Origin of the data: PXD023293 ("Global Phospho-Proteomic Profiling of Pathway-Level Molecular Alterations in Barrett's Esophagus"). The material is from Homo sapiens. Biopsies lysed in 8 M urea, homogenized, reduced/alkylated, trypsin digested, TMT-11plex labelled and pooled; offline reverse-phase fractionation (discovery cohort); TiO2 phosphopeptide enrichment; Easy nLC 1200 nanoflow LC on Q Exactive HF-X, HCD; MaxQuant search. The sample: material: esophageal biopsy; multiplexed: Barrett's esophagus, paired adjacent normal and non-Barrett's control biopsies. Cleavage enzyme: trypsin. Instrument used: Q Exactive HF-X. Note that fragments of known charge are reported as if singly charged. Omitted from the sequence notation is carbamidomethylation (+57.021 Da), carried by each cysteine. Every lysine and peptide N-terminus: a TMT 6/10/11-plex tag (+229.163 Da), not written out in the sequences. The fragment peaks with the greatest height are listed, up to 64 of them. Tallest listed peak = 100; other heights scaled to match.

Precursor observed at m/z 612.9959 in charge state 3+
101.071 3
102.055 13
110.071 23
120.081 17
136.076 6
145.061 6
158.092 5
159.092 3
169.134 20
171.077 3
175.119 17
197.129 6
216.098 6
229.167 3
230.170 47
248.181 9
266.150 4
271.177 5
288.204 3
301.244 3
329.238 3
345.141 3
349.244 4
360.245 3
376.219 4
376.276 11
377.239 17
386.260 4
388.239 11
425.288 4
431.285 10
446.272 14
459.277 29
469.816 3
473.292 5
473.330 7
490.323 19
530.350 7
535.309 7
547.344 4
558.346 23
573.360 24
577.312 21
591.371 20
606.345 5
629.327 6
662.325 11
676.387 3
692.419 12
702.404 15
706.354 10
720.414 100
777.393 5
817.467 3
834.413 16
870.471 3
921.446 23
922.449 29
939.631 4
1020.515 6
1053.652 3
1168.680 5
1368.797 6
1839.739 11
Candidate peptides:
- FITEPVSGAEMGTLR (prob. 0.99)
Modified residues: only the fixed ones | Molecular formula: C78[13C]4H134N19[15N]O25S | Calculated monoisotopic mass: 1835.9654 Da | Error: +0.2 ppm | Bonds covered: 13 of 14 | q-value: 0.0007 | Taxon: Homo sapiens | Precursor neutral mass: 1835.966 Da | Residues whose order the peaks leave open: G12-T13
Fragment matches: 720.414 [b4]; 230.170 [tag ion]; 573.360 [b3-H2O]; 921.446 [y9]; 577.312 [y5]; 591.371 [b3]; 169.134 [int PV-CO]; 490.323 [b2]; 175.119 [y1]; 377.239 [b1]; 120.081 [immonium F]; 834.413 [y8]; 702.404 [b4-H2O]; 446.272 [y4]; 102.055 [immonium E]; 692.419 [a4]; 706.354 [y6]; 145.061 [int SG]; 1020.515 [y10]; 197.129 [int PV]; 216.098 [int SGA]; 271.177 [y2-NH3]; 158.092 [y1-NH3]; 777.393 [y7]; 349.244 [a1]; 345.141 [int SGAE]; 288.204 [y2]; 817.467 [b5]